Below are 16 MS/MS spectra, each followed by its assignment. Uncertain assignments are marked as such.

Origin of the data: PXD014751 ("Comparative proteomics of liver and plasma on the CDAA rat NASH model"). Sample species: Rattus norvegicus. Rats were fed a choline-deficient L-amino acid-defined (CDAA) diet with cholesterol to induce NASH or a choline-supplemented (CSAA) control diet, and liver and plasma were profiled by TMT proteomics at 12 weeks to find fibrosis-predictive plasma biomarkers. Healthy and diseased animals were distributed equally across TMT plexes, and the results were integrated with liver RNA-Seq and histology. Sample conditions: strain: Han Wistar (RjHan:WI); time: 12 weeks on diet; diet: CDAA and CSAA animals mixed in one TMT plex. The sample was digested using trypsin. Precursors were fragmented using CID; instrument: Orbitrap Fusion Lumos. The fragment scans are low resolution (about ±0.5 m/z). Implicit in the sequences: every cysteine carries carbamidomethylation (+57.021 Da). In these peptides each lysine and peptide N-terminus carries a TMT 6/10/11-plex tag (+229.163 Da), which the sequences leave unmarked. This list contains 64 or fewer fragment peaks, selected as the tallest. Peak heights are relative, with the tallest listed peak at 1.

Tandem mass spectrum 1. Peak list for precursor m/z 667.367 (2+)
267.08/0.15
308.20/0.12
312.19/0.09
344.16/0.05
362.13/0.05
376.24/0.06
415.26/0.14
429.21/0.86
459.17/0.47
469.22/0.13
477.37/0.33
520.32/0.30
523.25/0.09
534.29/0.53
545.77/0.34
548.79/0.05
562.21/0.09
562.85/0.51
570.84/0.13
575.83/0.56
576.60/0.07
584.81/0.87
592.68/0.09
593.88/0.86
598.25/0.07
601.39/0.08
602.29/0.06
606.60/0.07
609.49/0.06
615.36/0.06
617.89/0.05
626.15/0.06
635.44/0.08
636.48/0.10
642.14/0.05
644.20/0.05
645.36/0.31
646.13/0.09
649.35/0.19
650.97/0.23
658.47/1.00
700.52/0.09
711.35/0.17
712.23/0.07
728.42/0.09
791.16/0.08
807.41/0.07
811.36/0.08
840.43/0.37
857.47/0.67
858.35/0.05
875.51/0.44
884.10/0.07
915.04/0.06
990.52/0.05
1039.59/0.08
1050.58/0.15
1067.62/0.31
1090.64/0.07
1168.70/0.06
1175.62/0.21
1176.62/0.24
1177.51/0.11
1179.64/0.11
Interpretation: NDRIEPLTF (confident)
Assigned peaks: 267.08 (y2), 477.37 (y4), 875.51 (y7), 990.52 (y8), 344.16 (b1), 459.17 (b2), 615.36 (b3), 728.42 (b4), 857.47 (b5), 1067.62 (b7), 534.29 (b7++), 1168.70 (b8), 584.81 (b8++), 362.13 (y3-H2O), 598.25 (b3-NH3), 711.35 (b4-NH3), 840.43 (b5-NH3), 1050.58 (b7-NH3), 1039.59 (a7), 429.21 (b5++ or y7-H2O++), 658.47 (precursor-H2O++), 712.23 (b4-NH3 isotope), 858.35 (b5 isotope)

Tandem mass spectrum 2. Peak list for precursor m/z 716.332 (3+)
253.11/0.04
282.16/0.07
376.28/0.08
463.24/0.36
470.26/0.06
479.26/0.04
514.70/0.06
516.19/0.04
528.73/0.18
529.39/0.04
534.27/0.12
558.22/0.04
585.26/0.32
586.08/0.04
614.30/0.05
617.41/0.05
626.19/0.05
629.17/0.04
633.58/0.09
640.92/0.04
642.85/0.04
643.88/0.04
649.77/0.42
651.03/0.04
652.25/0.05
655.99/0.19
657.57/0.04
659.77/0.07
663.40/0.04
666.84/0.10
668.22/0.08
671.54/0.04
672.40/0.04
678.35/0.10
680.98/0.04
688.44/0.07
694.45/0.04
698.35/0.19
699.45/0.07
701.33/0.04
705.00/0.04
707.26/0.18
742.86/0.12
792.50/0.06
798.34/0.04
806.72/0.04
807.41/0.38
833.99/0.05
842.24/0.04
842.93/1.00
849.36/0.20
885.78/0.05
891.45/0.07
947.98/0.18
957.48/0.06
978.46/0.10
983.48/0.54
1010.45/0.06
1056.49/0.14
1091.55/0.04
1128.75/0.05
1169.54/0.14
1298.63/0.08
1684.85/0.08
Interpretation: DFCGTM[+15.9949]VIEGEEAPIAY (confident)
Assigned peaks: 253.11 (y2), 463.24 (y4), 534.27 (y5), 663.40 (y6), 849.36 (y8), 978.46 (y9), 1091.55 (y10), 652.25 (b3), 957.48 (b6), 1056.49 (b7), 528.73 (b7++), 1169.54 (b8), 585.26 (b8++), 1298.63 (b9), 649.77 (b9++), 678.35 (b10++), 742.86 (b11++), 807.41 (b12++), 1684.85 (b13), 842.93 (b13++), 891.45 (b14++), 947.98 (b15++), 983.48 (b16++), 516.19 (y5-H2O), 640.92 (b9-H2O++), 798.34 (b12-H2O++), 833.99 (b13-H2O++)

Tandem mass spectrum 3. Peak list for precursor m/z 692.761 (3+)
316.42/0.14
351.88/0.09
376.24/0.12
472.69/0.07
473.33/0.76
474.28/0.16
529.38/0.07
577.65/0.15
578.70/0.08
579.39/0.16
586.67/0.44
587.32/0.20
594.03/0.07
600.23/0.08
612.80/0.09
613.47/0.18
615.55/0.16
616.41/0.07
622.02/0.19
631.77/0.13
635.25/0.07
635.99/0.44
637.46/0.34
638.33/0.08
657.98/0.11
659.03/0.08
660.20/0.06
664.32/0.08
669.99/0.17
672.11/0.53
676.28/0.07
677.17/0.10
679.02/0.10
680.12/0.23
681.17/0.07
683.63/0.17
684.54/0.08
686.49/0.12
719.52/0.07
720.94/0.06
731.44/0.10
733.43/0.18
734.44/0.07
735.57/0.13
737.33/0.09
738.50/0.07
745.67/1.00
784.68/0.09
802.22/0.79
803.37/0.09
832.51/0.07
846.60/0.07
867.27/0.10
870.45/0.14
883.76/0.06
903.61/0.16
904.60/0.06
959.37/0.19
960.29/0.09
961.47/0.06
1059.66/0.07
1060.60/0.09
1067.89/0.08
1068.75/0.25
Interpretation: KDIELDGLFIPK with an M+1 precursor (confident)
Assigned peaks: 376.24 (y1), 473.33 (y2), 733.43 (y4), 846.60 (y5), 903.61 (y6), 351.88 (b2++), 529.38 (b5++), 615.55 (b7++), 672.11 (b8++), 745.67 (b9++), 802.22 (b10++), 586.67 (b6++ or y3), 686.49 (precursor-H2O+++), 474.28 (y2 isotope), 734.44 (y4 isotope), 904.60 (y6 isotope)

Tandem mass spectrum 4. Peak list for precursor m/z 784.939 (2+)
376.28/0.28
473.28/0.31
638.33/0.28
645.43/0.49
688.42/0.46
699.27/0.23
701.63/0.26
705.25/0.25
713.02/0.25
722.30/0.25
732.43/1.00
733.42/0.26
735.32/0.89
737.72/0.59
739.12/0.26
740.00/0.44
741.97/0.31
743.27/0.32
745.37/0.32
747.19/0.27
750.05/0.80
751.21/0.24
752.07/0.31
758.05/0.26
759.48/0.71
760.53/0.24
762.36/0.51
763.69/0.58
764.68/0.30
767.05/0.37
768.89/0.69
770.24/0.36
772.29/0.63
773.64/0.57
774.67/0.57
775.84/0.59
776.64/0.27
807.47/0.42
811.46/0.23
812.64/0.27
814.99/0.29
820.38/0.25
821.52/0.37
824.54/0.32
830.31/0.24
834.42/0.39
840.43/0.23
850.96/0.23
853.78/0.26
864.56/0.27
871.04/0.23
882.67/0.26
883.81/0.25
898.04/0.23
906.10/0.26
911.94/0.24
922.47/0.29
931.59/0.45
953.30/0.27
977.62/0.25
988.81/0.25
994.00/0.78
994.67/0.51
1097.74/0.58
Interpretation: FFNPVPMMK (possible)
Assigned peaks: 376.28 (y1), 735.32 (y4), 834.42 (y5), 638.33 (y3 or b3), 931.59 (y6 or b6), 775.84 (precursor-H2O++)

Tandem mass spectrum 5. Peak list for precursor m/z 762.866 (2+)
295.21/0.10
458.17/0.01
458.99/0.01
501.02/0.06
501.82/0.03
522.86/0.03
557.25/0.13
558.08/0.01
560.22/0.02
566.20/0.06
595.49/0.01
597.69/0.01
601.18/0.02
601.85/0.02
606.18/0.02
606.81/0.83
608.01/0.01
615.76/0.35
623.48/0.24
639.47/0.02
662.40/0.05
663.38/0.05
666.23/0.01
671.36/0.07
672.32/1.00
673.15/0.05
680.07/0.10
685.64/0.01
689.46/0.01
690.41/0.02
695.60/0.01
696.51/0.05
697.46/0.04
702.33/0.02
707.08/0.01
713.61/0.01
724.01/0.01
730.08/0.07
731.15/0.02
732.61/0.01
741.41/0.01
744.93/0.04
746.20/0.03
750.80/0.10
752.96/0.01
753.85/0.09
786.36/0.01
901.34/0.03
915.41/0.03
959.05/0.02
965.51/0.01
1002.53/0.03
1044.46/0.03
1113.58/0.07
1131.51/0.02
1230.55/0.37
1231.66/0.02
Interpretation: GSADPEEESVLY (probable)
Assigned peaks: 295.21 (y2), 560.22 (b4), 915.41 (b7), 1044.46 (b8), 1230.55 (b10), 639.47 (b5-H2O), 1113.58 (b9-H2O), 753.85 (precursor-H2O++), 1231.66 (b10 isotope)

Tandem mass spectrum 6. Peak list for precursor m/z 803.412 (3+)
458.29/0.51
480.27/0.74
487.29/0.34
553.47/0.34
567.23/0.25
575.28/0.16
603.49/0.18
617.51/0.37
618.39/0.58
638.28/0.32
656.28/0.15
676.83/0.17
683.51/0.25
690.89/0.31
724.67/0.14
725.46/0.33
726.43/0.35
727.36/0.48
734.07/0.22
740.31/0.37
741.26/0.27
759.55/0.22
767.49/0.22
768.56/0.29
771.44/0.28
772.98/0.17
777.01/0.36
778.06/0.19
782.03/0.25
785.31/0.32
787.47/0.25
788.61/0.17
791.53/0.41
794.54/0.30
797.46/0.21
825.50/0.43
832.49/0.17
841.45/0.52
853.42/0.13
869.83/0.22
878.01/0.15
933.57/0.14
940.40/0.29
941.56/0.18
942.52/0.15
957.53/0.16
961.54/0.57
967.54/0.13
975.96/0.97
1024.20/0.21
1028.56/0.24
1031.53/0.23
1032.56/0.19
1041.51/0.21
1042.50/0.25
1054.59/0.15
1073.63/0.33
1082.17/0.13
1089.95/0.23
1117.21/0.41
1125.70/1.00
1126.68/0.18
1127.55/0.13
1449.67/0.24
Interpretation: AADKDNCFATEGPN[+0.9840]LVAR (confident)
Assigned peaks: 458.29 (y4), 727.36 (y7), 957.53 (y9), 1028.56 (y10), 1449.67 (y13), 725.46 (y13++), 961.54 (y15++), 1054.59 (y17++), 487.29 (b3), 480.27 (b5++), 1073.63 (b6), 617.51 (b7++), 690.89 (b8++), 726.43 (b9++), 777.01 (b10++), 841.45 (b11++), 869.83 (b12++), 975.96 (b14++), 1082.17 (b16++), 832.49 (b11-H2O++), 797.46 (precursor-H2O+++)

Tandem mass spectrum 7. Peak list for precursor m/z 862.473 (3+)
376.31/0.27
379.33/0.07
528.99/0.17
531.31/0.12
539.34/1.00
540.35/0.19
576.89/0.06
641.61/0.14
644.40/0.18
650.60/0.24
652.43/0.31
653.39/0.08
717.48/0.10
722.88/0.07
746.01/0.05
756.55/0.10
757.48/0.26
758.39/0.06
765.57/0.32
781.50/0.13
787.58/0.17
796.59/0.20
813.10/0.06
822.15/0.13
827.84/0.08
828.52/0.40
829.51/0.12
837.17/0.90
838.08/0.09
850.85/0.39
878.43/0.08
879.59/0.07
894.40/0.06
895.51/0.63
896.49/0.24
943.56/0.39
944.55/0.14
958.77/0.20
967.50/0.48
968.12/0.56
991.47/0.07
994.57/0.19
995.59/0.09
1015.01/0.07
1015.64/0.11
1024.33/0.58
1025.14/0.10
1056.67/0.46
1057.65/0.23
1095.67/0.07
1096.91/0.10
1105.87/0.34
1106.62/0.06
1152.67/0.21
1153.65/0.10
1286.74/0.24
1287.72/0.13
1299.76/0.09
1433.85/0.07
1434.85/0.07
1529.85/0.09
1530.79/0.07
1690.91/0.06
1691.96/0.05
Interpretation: TTVLLADIN[+0.9840]DFGTVNEIYK (probable)
Assigned peaks: 376.31 (y1), 539.34 (y2), 652.43 (y3), 781.50 (y4), 895.51 (y5), 994.57 (y6), 1095.67 (y7), 1152.67 (y8), 576.89 (y8++), 1299.76 (y9), 650.60 (y9++), 1529.85 (y11), 765.57 (y11++), 822.15 (y12++), 531.31 (b3), 644.40 (b4), 757.48 (b5), 379.33 (b5++), 828.52 (b6), 943.56 (b7), 1056.67 (b8), 528.99 (b8++), 1286.74 (b10), 1433.85 (b11), 717.48 (b11++), 746.01 (b12++), 796.59 (b13++), 1690.91 (b14), 967.50 (b16++), 1024.33 (b17++), 1105.87 (b18++), 878.43 (y5-NH3), 641.61 (y9-H2O++), 756.55 (y11-H2O++), 813.10 (y12-H2O++), 787.58 (b13-H2O++), 837.17 (b14-H2O++), 958.77 (b16-H2O++), 1015.01 (b17-H2O++), 540.35 (y2 isotope), 653.39 (y3 isotope), 758.39 (b5 isotope), 829.51 (b6 isotope), 896.49 (y5 isotope), 944.55 (b7 isotope), 995.59 (y6 isotope), 1057.65 (b8 isotope), 1153.65 (y8 isotope), 1287.72 (b10 isotope), 1434.85 (b11 isotope), 1530.79 (y11 isotope), 1691.96 (b14 isotope)

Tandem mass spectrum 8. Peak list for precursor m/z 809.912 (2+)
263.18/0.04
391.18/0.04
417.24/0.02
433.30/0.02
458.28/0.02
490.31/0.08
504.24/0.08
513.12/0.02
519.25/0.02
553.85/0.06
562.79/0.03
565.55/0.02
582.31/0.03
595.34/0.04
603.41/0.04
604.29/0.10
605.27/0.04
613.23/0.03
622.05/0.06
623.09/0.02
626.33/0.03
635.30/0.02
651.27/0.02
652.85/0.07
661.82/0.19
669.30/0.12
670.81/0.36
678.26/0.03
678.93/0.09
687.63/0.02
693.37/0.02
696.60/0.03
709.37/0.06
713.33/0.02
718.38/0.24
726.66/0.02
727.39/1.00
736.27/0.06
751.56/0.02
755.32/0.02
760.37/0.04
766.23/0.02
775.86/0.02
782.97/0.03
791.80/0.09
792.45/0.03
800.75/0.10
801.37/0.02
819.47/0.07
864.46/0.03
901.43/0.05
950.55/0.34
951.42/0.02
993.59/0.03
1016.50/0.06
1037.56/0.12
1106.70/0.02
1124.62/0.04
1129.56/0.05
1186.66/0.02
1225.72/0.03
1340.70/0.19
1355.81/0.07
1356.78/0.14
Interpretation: LDFLTMSSTDLF (confident)
Assigned peaks: 582.31 (y5), 669.30 (y6), 901.43 (y8), 458.28 (b2), 718.38 (b4), 819.47 (b5), 950.55 (b6), 1037.56 (b7), 1124.62 (b8), 1225.72 (b9), 1340.70 (b10), 651.27 (y6-H2O), 1106.70 (b8-H2O), 800.75 (precursor-H2O++), 951.42 (b6 isotope)

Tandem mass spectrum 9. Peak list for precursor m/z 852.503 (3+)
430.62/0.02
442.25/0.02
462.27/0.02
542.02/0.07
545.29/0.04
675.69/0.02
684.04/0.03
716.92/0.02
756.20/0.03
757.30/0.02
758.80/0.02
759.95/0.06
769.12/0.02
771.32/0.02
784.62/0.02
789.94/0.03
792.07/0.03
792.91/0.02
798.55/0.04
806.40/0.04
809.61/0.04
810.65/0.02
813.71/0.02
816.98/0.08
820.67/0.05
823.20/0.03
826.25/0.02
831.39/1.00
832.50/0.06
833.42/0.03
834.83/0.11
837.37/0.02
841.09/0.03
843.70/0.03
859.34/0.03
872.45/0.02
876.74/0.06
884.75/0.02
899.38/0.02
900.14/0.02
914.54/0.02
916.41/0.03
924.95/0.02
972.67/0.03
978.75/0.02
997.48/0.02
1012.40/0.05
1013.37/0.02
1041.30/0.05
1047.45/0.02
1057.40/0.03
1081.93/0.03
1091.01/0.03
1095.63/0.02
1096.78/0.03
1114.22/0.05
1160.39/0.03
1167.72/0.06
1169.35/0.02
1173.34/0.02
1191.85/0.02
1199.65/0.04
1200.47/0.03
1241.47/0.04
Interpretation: VIGLIKPLGSM[+15.9949]IPTGETQAR (possible)
Assigned peaks: 859.34 (y8), 1114.22 (y19++), 1041.30 (b16++)

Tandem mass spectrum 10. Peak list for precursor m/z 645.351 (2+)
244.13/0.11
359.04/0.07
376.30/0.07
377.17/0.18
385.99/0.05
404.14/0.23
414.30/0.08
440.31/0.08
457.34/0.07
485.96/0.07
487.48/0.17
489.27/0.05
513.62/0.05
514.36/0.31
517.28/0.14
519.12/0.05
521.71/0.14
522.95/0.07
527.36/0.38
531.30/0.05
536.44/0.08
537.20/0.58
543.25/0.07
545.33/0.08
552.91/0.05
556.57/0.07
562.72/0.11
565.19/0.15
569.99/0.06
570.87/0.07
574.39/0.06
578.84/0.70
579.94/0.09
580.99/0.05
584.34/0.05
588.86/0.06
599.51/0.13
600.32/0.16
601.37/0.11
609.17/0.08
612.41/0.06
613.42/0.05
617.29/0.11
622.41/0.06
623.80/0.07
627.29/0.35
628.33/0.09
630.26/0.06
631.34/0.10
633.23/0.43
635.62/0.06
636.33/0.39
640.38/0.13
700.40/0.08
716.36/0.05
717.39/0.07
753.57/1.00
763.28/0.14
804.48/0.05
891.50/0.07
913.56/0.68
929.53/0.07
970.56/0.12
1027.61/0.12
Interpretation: ALLLLCGGED (confident)
Assigned peaks: 377.17 (y4), 537.20 (y5), 763.28 (y7), 414.30 (b2), 527.36 (b3), 640.38 (b4), 753.57 (b5), 913.56 (b6), 970.56 (b7), 1027.61 (b8), 359.04 (y4-H2O), 519.12 (y5-H2O), 622.41 (b4-H2O), 612.41 (a4), 636.33 (precursor-H2O++)

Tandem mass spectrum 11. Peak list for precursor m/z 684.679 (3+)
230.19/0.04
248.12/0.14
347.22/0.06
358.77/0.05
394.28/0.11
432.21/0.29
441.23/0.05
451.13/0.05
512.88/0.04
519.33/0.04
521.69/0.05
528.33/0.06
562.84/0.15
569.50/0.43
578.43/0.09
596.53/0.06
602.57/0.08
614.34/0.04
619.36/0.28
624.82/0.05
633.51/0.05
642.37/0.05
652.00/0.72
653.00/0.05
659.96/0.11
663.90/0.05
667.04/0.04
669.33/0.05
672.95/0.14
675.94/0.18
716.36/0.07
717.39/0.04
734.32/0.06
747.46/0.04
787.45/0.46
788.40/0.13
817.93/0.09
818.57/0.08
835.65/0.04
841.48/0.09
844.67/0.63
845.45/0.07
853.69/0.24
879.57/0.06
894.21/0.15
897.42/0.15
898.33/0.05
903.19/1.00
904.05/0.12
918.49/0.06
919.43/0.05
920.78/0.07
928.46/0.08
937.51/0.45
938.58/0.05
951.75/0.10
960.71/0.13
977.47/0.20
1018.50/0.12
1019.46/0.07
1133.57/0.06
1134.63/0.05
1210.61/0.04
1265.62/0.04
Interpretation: INCVAPGTIYSQTAVDN (probable)
Assigned peaks: 248.12 (y2), 347.22 (y3), 519.33 (y5), 734.32 (y7), 897.42 (y8), 1265.62 (y12), 787.45 (b5), 394.28 (b5++), 578.43 (b9++), 659.96 (b10++), 817.93 (b13++), 853.69 (b14++), 903.19 (b15++), 960.71 (b16++), 230.19 (y2-H2O), 512.88 (b8-H2O++), 569.50 (b9-H2O++), 844.67 (b14-H2O++), 894.21 (b15-H2O++), 951.75 (b16-H2O++), 788.40 (b5 isotope), 898.33 (y8 isotope)

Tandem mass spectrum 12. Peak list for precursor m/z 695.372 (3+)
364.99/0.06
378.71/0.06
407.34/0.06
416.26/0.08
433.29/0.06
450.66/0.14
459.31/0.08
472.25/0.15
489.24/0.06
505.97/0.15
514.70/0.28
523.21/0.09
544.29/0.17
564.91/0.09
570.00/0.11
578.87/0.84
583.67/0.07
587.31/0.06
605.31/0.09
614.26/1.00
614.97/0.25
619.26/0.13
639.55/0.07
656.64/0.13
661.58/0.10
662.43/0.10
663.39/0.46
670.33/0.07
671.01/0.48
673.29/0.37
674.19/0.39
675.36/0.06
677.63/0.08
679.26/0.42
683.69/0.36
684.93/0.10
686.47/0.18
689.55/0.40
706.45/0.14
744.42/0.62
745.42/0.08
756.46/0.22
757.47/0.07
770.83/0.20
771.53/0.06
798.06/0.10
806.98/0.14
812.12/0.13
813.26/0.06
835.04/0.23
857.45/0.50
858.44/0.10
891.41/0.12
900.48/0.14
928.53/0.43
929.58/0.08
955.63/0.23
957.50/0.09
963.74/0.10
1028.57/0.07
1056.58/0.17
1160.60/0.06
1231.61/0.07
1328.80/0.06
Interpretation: LEFHGSQQALAEQLQR (confident)
Assigned peaks: 416.26 (y3), 544.29 (y4), 673.29 (y5), 744.42 (y6), 857.45 (y7), 928.53 (y8), 1056.58 (y9), 1328.80 (y12), 489.24 (y13+++), 806.98 (y14++), 472.25 (b2), 619.26 (b3), 756.46 (b4), 378.71 (b4++), 407.34 (b5++), 900.48 (b6), 450.66 (b6++), 1028.57 (b7), 514.70 (b7++), 578.87 (b8++), 614.26 (b9++), 671.01 (b10++), 706.45 (b11++), 770.83 (b12++), 835.04 (b13++), 891.41 (b14++), 955.63 (b15++), 798.06 (y14-H2O++), 570.00 (b8-H2O++), 605.31 (b9-H2O++), 689.55 (precursor-H2O+++), 745.42 (y6 isotope), 757.47 (b4 isotope), 858.44 (y7 isotope), 929.58 (y8 isotope)

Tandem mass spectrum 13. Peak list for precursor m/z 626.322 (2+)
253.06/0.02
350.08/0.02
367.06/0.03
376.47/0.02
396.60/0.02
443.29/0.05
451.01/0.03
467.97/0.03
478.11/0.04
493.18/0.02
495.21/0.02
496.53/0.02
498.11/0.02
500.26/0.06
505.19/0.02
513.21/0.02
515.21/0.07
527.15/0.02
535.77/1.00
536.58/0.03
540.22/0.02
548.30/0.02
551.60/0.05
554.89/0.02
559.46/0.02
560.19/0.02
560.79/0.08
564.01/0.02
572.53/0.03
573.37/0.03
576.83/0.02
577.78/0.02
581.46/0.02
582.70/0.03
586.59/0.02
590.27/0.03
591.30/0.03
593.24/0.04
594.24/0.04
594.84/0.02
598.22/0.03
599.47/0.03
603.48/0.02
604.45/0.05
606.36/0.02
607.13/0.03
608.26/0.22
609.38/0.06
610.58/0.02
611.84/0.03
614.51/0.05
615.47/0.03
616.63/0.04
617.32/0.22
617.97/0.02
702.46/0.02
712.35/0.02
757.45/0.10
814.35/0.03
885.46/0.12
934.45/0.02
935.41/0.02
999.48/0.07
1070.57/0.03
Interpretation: GDLLEGANAY (confident)
Assigned peaks: 253.06 (y2), 367.06 (y3), 495.21 (y5), 515.21 (b3), 757.45 (b5), 814.35 (b6), 885.46 (b7), 999.48 (b8), 1070.57 (b9), 478.11 (y5-NH3), 607.13 (y6-NH3), 617.32 (precursor-H2O++)

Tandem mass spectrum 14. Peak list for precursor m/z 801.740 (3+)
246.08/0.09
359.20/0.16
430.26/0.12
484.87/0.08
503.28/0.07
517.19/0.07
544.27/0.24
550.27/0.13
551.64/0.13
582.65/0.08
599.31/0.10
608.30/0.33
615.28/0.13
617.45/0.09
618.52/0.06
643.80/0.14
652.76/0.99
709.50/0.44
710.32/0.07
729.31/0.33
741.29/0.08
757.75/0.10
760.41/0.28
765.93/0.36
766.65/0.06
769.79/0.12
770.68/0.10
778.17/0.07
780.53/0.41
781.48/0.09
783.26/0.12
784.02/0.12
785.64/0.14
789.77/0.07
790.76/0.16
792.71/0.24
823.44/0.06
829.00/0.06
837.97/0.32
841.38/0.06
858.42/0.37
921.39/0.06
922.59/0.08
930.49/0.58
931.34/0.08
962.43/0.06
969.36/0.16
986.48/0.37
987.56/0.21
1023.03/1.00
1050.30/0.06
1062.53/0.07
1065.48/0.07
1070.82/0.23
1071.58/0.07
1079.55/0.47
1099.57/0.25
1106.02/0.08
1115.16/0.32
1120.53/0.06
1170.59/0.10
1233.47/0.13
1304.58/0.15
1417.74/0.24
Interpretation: ISDQCP[+15.9949]SSLAIQENANALAR (likely)
Assigned peaks: 246.08 (y2), 359.20 (y3), 544.27 (y5), 615.28 (y6), 858.42 (y8), 986.48 (y9), 1099.57 (y10), 550.27 (y10++), 1170.59 (y11), 1120.53 (b8), 1233.47 (b9), 617.45 (b9++), 1304.58 (b10), 652.76 (b10++), 1417.74 (b11), 709.50 (b11++), 837.97 (b13++), 1023.03 (b17++), 1079.55 (b18++), 1115.16 (b19++), 841.38 (y8-NH3), 969.36 (y9-NH3), 643.80 (b10-H2O++), 829.00 (b13-H2O++), 1106.02 (b19-H2O++), 430.26 (y4 or b2), 729.31 (y7 or y14++)

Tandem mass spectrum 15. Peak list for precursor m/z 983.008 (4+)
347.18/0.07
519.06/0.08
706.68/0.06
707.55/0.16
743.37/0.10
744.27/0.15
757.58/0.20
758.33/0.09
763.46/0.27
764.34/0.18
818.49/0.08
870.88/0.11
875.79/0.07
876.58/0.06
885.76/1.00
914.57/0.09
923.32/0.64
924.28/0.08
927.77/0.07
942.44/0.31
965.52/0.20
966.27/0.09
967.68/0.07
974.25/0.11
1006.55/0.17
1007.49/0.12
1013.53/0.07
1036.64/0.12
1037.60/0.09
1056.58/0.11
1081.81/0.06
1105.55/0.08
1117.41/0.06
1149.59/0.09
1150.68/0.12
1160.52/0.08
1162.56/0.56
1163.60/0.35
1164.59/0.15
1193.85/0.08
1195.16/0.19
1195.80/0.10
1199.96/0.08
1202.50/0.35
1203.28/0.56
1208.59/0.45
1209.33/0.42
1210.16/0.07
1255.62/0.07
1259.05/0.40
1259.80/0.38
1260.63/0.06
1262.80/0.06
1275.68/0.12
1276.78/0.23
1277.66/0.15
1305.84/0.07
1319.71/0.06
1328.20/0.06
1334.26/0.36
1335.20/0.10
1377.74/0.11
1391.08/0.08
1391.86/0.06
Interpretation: LSTETGFALLGGHPSFLTTQ[+0.9840]DIHLGVNESLTDTAR (likely) or LSTETGFALLGGHPSFLTTQDIHLGVNESLTDTAR with an M+1 precursor (unlikely) or LSTETGFALLGGHPSFLTTQDIHLGVN[+0.9840]ESLTDTAR (unlikely)
Assigned peaks (top candidate): 347.18 (y3), 763.46 (y7), 1006.55 (y9), 1105.55 (y10), 1162.56 (y11), 1275.68 (y12), 1160.52 (y21++), 1208.59 (y22++), 1305.84 (y24++), 870.88 (y24+++), 1334.26 (y25++), 1391.08 (y26++), 818.49 (b6), 965.52 (b7), 1036.64 (b8), 519.06 (b8++), 1149.59 (b9), 1262.80 (b10), 1319.71 (b11), 757.58 (b13++), 1202.50 (b21++), 1259.05 (b22++), 942.44 (b25+++), 1195.16 (b32+++), 743.37 (b5-H2O), 1193.85 (b21-H2O++), 885.76 (b23+++ or y16++), 923.32 (b16++ or b24+++), 1007.49 (y9 isotope), 1037.60 (b8 isotope), 1163.60 (y11 isotope)

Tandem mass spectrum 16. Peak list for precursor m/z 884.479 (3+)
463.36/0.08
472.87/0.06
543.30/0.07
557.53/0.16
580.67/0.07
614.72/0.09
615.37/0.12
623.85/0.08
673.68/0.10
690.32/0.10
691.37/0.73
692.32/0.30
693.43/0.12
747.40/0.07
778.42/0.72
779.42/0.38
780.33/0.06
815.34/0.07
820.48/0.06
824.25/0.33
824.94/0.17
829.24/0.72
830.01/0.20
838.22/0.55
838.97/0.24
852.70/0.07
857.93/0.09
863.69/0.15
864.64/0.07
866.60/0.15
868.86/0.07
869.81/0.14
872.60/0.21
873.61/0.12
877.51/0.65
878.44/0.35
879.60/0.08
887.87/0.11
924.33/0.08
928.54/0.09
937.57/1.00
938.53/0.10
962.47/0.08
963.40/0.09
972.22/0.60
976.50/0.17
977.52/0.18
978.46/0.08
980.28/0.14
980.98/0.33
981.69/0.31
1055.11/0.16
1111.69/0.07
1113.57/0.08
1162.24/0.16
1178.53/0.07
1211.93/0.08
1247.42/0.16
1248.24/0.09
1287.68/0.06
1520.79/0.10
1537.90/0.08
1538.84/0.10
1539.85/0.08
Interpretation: VTIFGGSAGGTSVSSHVVSPMSK with an M+1 precursor (confident)
Assigned peaks: 463.36 (y2), 691.37 (y4), 778.42 (y5), 877.51 (y6), 976.50 (y7), 1113.57 (y8), 557.53 (y8++), 1287.68 (y10), 924.33 (y17++), 543.30 (b3), 690.32 (b4), 747.40 (b5), 962.47 (b8), 1537.90 (b15), 838.22 (b16++), 887.87 (b17++), 623.85 (b12-H2O++), 829.24 (b16-H2O++), 980.98 (y19++ or b19++), 692.32 (y4 isotope), 779.42 (y5 isotope), 878.44 (y6 isotope)